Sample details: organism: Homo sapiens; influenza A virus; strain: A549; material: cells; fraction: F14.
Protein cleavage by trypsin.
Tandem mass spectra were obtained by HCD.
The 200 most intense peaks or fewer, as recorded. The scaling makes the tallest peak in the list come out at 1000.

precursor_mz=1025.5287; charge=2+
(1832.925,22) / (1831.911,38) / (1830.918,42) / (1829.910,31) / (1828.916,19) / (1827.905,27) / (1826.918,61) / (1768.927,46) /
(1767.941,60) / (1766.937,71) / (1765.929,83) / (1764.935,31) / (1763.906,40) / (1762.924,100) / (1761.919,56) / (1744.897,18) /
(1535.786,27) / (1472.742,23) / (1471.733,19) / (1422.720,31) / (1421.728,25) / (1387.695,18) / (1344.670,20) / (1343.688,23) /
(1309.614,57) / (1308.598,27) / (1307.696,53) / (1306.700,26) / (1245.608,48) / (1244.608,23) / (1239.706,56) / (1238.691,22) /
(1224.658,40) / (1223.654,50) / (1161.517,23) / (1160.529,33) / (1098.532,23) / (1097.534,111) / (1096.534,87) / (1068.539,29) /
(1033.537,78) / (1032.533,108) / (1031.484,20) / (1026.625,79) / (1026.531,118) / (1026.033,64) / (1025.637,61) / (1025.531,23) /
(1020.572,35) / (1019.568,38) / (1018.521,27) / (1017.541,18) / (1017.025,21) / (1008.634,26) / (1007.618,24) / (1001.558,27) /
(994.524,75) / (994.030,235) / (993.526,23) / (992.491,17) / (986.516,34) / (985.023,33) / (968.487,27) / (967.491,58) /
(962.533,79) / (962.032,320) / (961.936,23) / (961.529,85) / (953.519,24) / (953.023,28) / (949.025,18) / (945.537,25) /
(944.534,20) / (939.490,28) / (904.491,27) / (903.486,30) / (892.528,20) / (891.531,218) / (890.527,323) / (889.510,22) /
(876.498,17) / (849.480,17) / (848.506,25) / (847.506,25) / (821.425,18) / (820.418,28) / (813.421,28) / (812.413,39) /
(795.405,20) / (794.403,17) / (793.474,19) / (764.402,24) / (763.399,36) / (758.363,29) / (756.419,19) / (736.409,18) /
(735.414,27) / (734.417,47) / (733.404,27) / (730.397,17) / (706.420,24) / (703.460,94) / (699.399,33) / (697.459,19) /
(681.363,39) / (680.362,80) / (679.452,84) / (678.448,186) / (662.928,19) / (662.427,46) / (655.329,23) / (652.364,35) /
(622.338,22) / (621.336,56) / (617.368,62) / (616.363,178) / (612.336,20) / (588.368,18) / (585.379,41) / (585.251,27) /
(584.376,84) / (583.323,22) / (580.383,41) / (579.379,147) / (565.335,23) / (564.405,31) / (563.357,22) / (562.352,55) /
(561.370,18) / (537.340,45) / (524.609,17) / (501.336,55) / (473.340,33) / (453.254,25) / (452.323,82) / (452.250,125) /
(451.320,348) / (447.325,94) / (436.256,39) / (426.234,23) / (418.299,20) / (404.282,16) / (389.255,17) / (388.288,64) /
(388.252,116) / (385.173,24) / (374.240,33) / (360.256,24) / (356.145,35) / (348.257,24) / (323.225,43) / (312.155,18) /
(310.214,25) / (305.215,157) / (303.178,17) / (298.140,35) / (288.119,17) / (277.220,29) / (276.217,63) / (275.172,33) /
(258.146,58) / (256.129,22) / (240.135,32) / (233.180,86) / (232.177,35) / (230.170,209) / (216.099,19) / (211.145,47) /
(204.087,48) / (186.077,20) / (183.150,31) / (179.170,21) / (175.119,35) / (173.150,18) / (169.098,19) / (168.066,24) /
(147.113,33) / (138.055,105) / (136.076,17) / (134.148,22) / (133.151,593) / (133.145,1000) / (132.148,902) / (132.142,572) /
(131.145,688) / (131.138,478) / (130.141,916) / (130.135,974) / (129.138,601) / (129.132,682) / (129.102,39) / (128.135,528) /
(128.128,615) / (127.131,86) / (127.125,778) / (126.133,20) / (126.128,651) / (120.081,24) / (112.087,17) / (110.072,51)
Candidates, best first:
1) (tmtpro)-M(ox)IDM(ox)GFEPDVQK(tmtpro), probability 0.99
Chemical formula: C77[13C]14H146N16[15N]4O28S2; Backbone bonds with an ion: 10 of 11; Taxon: Homo sapiens
Peaks accounted for: 451.32 -> y1, 579.38 -> y2, 678.45 -> y3, 793.47 -> y4, 890.53 -> y5, 1019.57 -> y6, 1223.65 -> y8, 612.34 -> y8++, 452.25 -> b1, 565.34 -> b2, 680.36 -> b3, 1031.48 -> b6, 1160.53 -> b7, 561.37 -> y2-H2O, 562.35 -> y2-NH3, 1001.56 -> y6-H2O, 1306.70 -> y9-CH4SO, 1421.73 -> y10-CH4SO, 501.34 -> b2-CH4SO, 616.36 -> b3-CH4SO, 763.40 -> b4-CH4SO, 820.42 -> b5-CH4SO, 967.49 -> b6-CH4SO, 1096.53 -> b7-CH4SO, 537.34 -> a2, 652.36 -> a3, 993.53 -> prec-CH4SO++, 1025.53 -> prec++, 312.16 -> internal PDV, 120.08 -> imm(F), 305.22 -> intact tag, 126.13 -> reporter, 126.13 -> reporter, 127.13 -> reporter, 127.13 -> reporter, 128.13 -> reporter, 128.14 -> reporter, 129.13 -> reporter, 129.14 -> reporter, 130.14 -> reporter, 130.14 -> reporter, 131.14 -> reporter, 131.15 -> reporter, 132.14 -> reporter, 132.15 -> reporter, 133.15 -> reporter, 133.15 -> reporter, 134.15 -> reporter, 452.32 -> y1 isotope, 453.25 -> b1 isotope, 563.36 -> y2-NH3 isotope, 580.38 -> y2 isotope, 617.37 -> b3-CH4SO isotope, 679.45 -> y3 isotope, 681.36 -> b3 isotope, 764.40 -> b4-CH4SO isotope, 821.43 -> b5-CH4SO isotope, 891.53 -> y5 isotope, 892.53 -> y5 2nd isotope, 968.49 -> b6-CH4SO isotope, 1020.57 -> y6 isotope, 1097.53 -> b7-CH4SO isotope, 1098.53 -> b7-CH4SO 2nd isotope, 1224.66 -> y8 isotope, 1422.72 -> y10-CH4SO isotope